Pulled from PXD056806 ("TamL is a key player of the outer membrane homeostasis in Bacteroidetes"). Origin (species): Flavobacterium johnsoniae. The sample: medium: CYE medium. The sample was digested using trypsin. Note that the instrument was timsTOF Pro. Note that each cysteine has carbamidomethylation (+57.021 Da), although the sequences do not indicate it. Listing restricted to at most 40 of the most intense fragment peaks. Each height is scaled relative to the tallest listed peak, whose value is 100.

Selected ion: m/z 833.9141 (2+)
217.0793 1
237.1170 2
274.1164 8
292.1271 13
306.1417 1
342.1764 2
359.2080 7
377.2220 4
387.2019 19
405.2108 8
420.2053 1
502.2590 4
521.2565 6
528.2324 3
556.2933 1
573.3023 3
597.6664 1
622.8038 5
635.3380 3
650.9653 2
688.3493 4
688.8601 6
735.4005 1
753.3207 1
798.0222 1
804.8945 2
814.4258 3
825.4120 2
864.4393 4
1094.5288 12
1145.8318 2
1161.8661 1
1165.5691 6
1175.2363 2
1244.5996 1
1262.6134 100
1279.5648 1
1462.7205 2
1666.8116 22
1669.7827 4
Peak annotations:
217.0793	SE internal
274.1164	b3-H2O
292.1271	b3
387.2019	b4-H2O
405.2108	b4
420.2053	y4
502.2590	b5
521.2565	y5
528.2324	PATEE internal
573.3023	b6
622.8038	y12-H2O++
688.3493	y13++
735.4005	y7
825.4120	precursor-NH3++
864.4393	y8
1094.5288	y10
1165.5691	y11
1244.5996	y12-H2O
1262.6134	y12
1462.7205	y14
1666.8116	precursor
Candidates:
#1 GFSLPATEETLTSEGK	almost certain, 99%
PTMs: none
Calculated monoisotopic mass: 1665.8097 Da
Share of listed intensity explained: 83%
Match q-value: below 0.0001
Protein's organism: Flavobacterium johnsoniae